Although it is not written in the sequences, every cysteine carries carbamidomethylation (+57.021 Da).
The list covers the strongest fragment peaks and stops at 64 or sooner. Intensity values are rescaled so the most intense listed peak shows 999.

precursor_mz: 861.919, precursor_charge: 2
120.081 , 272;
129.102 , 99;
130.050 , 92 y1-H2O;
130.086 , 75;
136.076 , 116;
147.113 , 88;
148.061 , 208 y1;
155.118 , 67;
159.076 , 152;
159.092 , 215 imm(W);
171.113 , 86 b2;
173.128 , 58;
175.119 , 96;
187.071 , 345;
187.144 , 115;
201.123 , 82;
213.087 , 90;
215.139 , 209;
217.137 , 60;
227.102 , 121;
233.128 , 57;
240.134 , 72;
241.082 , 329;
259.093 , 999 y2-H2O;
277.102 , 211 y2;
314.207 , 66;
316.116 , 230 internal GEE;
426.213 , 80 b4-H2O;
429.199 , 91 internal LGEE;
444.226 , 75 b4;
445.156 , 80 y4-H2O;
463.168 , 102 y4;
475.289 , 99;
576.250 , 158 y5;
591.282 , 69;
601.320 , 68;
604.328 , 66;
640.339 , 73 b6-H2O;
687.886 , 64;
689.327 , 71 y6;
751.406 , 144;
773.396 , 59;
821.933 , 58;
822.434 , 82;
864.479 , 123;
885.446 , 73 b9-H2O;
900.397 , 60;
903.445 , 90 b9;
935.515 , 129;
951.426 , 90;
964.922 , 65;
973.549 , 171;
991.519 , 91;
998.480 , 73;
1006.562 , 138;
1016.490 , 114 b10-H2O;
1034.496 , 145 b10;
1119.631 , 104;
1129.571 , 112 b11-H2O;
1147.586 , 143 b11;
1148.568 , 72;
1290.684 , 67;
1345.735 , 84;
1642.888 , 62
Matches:
* IGWSLTTSGMLLGEEE | secure
PTMs: none
Chemical formula: C75H119N17O27S
Calculated mass: 1721.8182 Da
Explained intensity: 43%
Protein: Heterogeneous nuclear ribonucleoprotein U (HNRNPU, Q00839)
Specificity: one end was not made by the enzyme
Stretches of unproven order: I1-G2, W3-S4, L5-G9, G13-E14

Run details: Organism: Homo sapiens. The sample: material: cells; extract: anti-Flag immunoprecipitation. The peptides come from proteins digested with trypsin. Note that the data were acquired on Q Exactive HF with HCD fragmentation.